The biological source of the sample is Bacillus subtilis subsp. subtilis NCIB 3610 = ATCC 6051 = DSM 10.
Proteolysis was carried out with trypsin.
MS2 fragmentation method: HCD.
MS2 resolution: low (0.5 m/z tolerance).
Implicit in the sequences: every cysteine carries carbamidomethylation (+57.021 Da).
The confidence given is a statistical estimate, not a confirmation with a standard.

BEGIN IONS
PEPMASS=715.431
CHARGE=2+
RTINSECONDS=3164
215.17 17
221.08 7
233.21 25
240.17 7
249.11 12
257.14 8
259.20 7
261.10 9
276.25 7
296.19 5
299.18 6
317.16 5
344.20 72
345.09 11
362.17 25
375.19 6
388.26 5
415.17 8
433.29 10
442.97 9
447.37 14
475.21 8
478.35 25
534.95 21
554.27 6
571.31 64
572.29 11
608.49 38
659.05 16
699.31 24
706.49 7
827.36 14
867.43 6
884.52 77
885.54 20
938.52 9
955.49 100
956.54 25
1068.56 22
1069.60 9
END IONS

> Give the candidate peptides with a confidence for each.
LTFIAGQKPVVTR (very high)

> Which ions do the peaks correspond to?
215.17 is b2; 259.20 is y2-NH3; 276.25 is y2; 344.20 is b3-H2O; 362.17 is b3; 375.19 is y3; 442.97 is y8²⁺; 475.21 is b4; 478.35 is y9²⁺; 534.95 is y10²⁺; 554.27 is y5-NH3; 571.31 is y5; 572.29 is y5 13C; 608.49 is y11²⁺; 659.05 is y12²⁺; 699.31 is y6; 706.49 is p-H2O²⁺; 827.36 is y7; 867.43 is y8-NH3; 884.52 is y8; 885.54 is y8 13C; 938.52 is b9-H2O or y9-NH3; 955.49 is y9; 956.54 is b9; 1068.56 is y10; 1069.60 is y10 13C

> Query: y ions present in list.
y2, y3, y5, y6, y7, y8, y9, y10, y11 and y12.

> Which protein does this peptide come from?
Large ribosomal subunit protein uL5 (rplE, P12877), residues 57 to 69.

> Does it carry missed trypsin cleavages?
Missed sites: 0.

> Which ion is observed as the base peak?
m/z 955.49 is y9: the last 9 residues (AGQKPVVTR), charge 1+.